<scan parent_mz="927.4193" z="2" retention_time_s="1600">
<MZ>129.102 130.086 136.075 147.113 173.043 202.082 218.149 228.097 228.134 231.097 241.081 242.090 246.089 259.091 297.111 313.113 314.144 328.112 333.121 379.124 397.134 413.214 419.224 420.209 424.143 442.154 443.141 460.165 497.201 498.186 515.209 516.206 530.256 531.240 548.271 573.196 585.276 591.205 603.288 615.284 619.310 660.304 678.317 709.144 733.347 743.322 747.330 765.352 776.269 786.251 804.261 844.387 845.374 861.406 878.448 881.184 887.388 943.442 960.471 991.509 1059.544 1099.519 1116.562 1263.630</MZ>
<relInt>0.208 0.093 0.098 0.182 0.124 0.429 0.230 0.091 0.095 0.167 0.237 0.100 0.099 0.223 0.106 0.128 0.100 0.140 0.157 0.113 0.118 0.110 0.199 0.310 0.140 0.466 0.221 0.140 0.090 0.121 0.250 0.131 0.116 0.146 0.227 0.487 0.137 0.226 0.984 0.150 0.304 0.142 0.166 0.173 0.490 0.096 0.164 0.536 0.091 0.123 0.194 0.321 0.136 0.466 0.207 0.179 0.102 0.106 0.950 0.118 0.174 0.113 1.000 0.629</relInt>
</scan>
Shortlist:
1) EESNMFGVVQNAQSDAK (confidence 0.99)
Precursor mass error: -1.1 ppm
Intensity explained: 62%
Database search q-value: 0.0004
From protein: Dynamin-like protein, putative (PF3D7_1218500, Q8I5M3)
Species: Plasmodium falciparum
Assignments: 147.11 = y1 +K | 218.15 = y2 +A | 420.21 = y4 +SD | 548.27 = y5 +Q | 619.31 = y6 +A | 733.35 = y7 +N | 861.41 = y8 +Q | 960.47 = y9 +V | 1059.54 = y10 +V | 1116.56 = y11 +G | 1263.63 = y12 +F | 259.09 = b2 +EE | 460.17 = b4 +SN | 591.21 = b5 +M | 129.10 = y1-H2O | 130.09 = y1-NH3 | 530.26 = y5-H2O | 531.24 = y5-NH3 | 844.39 = y8-NH3 | 943.44 = y9-NH3 | 241.08 = b2-H2O | 328.11 = b3-H2O | 442.15 = b4-H2O | 443.14 = b4-NH3 | 573.20 = b5-H2O | 231.10 = a2 | 202.08 = SN internal | 228.13 = VQ internal | 246.09 = NM internal | 314.14 = QNA internal | 333.12 = SNM internal | 413.21 = VQNA internal

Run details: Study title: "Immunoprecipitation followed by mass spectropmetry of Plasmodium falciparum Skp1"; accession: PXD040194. The specimen is from Plasmodium falciparum 3D7. Digestion was done with trypsin. The instrument in this experiment was Q Exactive HF; ions were fragmented by HCD.